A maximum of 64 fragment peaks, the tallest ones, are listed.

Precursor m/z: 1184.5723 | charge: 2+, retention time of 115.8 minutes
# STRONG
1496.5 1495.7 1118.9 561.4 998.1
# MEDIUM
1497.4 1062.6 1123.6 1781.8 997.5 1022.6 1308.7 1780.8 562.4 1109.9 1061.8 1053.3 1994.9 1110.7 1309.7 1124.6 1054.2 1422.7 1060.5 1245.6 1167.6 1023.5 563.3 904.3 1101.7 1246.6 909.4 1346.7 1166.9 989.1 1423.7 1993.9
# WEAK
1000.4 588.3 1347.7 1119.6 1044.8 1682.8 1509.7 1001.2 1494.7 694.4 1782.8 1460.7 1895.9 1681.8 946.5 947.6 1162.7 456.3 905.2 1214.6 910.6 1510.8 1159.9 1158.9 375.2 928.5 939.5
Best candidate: [TMTpro]-EEMSQLTGQNSGDVNVEIN
How sure: confident
Precursor error: +4.9 ppm | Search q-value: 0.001 | Protein: Keratin, type I cytoskeletal 9 (KRT9, P35527) | Residues: 294-312 | Organism: Homo sapiens | Termini: one end was not made by the enzyme | Order not shown by the fragments: E1-E2, S4-Q5, G8-Q9, G12-D13, N15-V16, E17-N19
Annotation:
1123.6 b7
1781.8 b14 iso1
1022.6 b6
1308.7 b9
1780.8 b14
1309.7 b9 iso1
1124.6 b7 iso1
1422.7 b10
1060.5 y10
1245.6 y12
1023.5 b6 iso1
563.3 b2
1246.6 y12 iso1
909.4 b5
1346.7 y13
1423.7 b10 iso1
1993.9 b16
588.3 y5
1347.7 y13 iso1
1509.7 b11
694.4 b3
1681.8 b13
946.5 y9
1162.7 b8-H2O
456.3 y4-H2O
910.6 b5 iso1
1510.8 b11 iso1
375.2 y3
928.5 y9-H2O

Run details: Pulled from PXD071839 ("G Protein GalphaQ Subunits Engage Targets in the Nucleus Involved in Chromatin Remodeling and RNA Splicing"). Material from Homo sapiens was analysed. Digestion of the proteins employed trypsin. Peptides were fragmented with CID and the spectra were recorded on Orbitrap Fusion. Fragment masses are of low resolution, good to about 0.5 m/z.